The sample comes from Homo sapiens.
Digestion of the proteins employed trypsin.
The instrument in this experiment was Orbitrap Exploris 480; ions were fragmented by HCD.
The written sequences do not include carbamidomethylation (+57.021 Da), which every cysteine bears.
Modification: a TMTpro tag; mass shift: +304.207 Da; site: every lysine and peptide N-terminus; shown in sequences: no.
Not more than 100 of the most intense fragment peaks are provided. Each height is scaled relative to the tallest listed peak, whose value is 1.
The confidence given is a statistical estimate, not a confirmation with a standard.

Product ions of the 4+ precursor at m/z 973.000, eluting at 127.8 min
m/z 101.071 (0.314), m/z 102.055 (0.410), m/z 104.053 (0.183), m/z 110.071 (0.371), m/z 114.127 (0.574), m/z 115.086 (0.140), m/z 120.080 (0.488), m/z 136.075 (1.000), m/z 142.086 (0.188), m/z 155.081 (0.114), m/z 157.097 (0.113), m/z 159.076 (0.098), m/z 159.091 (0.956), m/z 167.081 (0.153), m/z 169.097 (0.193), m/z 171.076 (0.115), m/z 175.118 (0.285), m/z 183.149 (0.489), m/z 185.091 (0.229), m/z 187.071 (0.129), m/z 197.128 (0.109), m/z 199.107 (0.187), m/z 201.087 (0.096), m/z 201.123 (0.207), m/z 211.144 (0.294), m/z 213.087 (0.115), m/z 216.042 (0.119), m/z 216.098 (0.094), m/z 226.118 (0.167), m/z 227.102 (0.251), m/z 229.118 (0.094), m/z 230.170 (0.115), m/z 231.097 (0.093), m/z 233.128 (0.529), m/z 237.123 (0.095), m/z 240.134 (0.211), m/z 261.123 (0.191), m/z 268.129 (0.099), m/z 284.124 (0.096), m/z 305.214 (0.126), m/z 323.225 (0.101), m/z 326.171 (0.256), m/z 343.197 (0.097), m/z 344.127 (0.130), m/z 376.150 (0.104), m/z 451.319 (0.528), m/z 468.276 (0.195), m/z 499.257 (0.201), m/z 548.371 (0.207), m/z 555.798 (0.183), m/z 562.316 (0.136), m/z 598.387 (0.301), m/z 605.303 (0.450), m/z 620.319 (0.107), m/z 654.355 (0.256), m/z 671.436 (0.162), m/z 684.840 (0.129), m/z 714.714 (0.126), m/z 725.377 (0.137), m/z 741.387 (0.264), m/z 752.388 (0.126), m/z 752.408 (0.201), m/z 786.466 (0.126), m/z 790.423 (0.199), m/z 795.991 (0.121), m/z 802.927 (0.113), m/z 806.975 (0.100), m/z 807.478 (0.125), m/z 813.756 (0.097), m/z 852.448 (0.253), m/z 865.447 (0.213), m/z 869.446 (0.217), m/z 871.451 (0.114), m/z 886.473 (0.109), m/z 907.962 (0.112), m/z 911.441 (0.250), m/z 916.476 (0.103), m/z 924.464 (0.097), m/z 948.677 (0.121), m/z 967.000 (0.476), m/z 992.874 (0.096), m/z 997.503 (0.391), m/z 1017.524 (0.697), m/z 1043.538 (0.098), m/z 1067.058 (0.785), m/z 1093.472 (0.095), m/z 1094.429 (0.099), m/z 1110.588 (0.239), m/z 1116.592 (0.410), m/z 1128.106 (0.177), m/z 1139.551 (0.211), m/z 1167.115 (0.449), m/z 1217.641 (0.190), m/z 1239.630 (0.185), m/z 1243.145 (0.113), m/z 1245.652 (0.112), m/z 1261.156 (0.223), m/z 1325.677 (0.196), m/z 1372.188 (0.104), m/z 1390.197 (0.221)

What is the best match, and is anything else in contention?
YWSQQIEESTTVVTTQSAEVGAAETTLTELRR, probability 0.99

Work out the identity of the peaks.
101.07: imm. Q
102.06: imm. E
136.08: imm. Y
159.09: imm. W
175.12: y(1)
305.21: tag ion
468.28: b(1)
654.36: b(2)
741.39: b(3)
852.45: y(16)++
869.45: b(4)
907.96: y(17)-NH3++
916.48: y(17)++
967.00: y(18)++
997.50: b(5)
1017.52: y(19)++
1067.06: y(20)++
1110.59: b(6)
1116.59: y(21)++
1167.12: y(22)++
1217.64: y(23)++
1239.63: b(7)
1261.16: y(24)++
1325.68: y(25)++
1390.20: y(26)++

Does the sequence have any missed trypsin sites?
Yes, 1: after R31.